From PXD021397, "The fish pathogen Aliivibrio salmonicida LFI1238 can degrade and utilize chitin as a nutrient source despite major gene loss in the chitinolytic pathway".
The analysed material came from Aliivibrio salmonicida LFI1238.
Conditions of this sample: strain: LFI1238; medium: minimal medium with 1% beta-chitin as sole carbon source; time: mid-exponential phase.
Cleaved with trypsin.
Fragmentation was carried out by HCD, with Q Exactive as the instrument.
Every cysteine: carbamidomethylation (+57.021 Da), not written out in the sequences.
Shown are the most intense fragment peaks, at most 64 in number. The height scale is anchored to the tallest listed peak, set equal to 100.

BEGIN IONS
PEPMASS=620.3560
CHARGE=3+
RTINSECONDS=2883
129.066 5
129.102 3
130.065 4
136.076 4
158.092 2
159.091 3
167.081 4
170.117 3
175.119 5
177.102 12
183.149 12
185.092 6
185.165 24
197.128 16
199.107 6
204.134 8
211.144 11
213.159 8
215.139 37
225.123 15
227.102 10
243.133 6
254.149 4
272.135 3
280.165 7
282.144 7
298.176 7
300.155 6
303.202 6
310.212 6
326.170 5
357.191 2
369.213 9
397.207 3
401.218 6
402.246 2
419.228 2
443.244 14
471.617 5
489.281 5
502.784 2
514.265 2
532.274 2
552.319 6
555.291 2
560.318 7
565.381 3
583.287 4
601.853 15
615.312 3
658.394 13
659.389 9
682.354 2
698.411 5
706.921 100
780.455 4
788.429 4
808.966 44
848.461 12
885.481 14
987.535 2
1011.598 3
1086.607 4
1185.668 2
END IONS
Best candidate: EIGFPLVVRPSYVLGGR 99%
Mods: none | Formula: C87H139N23O22 | Theoretical neutral mass: 1858.0465 Da | Precursor mass error: -0.2 ppm | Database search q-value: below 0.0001 | Protein: Carbamoyl phosphate synthase large chain (carB, B6END0) | Protein positions: 706-722 | Protein's organism: Aliivibrio salmonicida | Precursor neutral mass: 1858.046 Da
Ion assignments: 175.12 is y_1; 402.25 is y_4; 848.46 is y_8; 502.78 is y_9²⁺; 552.32 is y_10²⁺; 601.85 is y_11²⁺; 658.39 is y_12²⁺; 706.92 is y_13²⁺; 780.46 is y_14²⁺; 808.97 is y_15²⁺; 243.13 is b_2; 300.16 is b_3; 1011.60 is b_9; 158.09 is y_1-NH3; 272.14 is y_3-NH3; 987.54 is y_9-NH3; 1086.61 is y_10-NH3; 1185.67 is y_11-NH3; 698.41 is y_13-NH3²⁺; 225.12 is b_2-H2O; 282.14 is b_3-H2O; 215.14 is a_2; 167.08 is int PS-H2O; 183.15 is int PL-CO; 185.09 is int PS; 211.14 is int PL; 565.38 is int PLVVR; 136.08 is Y immonium
Apparently also in the isolation window: VIPSIAYTEPEVAWVGK (3+, m/z 620.34): 204.13 is y_2; 213.16 is b_2; 303.20 is y_3; 310.21 is b_3; 489.28 is y_4; 560.32 is y_5; 659.39 is y_6; 788.43 is y_7; 885.48 is y_8